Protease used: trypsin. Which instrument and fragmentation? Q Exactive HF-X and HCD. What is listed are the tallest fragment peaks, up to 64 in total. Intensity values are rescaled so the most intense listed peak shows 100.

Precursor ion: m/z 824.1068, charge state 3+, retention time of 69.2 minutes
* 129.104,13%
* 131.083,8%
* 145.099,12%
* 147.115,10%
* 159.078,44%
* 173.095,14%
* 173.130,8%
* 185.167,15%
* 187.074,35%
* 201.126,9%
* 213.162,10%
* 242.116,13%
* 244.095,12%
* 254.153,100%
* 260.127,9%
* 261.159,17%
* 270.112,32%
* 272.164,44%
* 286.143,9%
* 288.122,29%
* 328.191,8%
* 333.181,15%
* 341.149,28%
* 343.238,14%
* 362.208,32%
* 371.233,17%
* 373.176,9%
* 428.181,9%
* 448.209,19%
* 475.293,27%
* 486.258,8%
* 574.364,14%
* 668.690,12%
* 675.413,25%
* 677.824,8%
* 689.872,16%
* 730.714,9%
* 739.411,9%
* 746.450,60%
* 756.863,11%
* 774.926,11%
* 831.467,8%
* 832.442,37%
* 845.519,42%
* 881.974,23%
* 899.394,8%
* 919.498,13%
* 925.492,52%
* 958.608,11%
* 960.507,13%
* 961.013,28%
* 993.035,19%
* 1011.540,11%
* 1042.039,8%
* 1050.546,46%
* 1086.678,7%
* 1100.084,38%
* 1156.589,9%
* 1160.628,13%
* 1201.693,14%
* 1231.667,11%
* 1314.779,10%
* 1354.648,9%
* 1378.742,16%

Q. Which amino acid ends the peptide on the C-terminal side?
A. Lysine, written K.

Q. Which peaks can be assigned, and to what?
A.
* 147.115 = y1 +K
* 261.159 = y2 +N
* 131.083 = y2(2+)
* 362.208 = y3 +T
* 475.293 = y4 +L
* 574.364 = y5 +V
* 675.413 = y6 +T
* 746.450 = y7 +A
* 845.519 = y8 +V
* 958.608 = y9 +L
* 1201.693 = y11 +DQ
* 1314.779 = y12 +I
* 919.498 = y17(2+)
* 993.035 = y18(2+) +F
* 1050.546 = y19(2+) +D
* 1100.084 = y20(2+) +V
* 159.078 = b2 +AS
* 272.164 = b3 +I
* 371.233 = b4 +V
* 486.258 = b5 +D
* 756.863 = b14(2+)
* 129.104 = y1-H2O
* 173.095 = y3-NH3(2+)
* 1042.039 = y19-NH3(2+)
* 254.153 = b3-H2O
* 343.238 = a4
* 173.130 = int SI-CO
* 185.167 = int IV-CO
* 187.074 = int AD
* 201.126 = int SI
* 213.162 = int IV
* 244.095 = int DQ
* 328.191 = int IVD

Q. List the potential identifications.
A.
1. ASIVDFADEHAIDQLVATVLTNK [very strong]

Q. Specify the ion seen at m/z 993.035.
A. The peak at m/z 993.035 is assigned to y18(2+), which represents the last 18 residues (FADEHAIDQLVATVLTNK), charge 2+.